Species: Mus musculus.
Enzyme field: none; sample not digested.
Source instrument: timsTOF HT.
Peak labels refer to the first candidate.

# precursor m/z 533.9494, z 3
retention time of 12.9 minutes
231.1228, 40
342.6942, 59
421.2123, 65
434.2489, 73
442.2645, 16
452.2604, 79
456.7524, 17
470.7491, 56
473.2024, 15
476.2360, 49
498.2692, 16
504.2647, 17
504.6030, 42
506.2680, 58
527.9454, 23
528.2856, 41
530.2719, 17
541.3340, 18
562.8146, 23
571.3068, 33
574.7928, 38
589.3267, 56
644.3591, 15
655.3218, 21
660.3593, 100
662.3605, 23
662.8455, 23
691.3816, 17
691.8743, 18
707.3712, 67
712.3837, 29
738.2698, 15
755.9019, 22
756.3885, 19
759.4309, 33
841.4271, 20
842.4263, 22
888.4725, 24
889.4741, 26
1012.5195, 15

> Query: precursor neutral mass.
By the relation M = (m/z − 1.00728) × 3, M is 1598.826 Da.

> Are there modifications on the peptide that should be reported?
None to report.

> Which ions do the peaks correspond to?
660.3593 = y6, 452.2604 = b4, 434.2489 = b4-18, 707.3712 = y12^2+, 421.2123 = b7^2+, 506.2680 = b9^2+, 470.7491 = b8^2+, 589.3267 = y5, 476.2360 = y4, 528.2856 = precursor-17^3+, 574.7928 = y10^2+, 571.3068 = y5-18, 759.4309 = y7, 712.3837 = b6, 889.4741 = y8 13C, 888.4725 = y8, 527.9454 = precursor-18^3+, 562.8146 = b10^2+, 755.9019 = b13^2+, 841.4271 = b7, 691.3816 = b12^2+, 442.2645 = int. AIKE

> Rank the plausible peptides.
{"SVKHPYEVAIKEEA": "firm"}

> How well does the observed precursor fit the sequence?
Calculated m/z 533.9508 implies an error of -2.5 ppm.

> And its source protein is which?
Peroxisomal bifunctional enzyme (Ehhadh, Q9DBM2), residues 238 to 251.

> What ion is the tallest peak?
m/z 660.3593 represents y6, namely the last 6 residues (AIKEEA), charge 1+.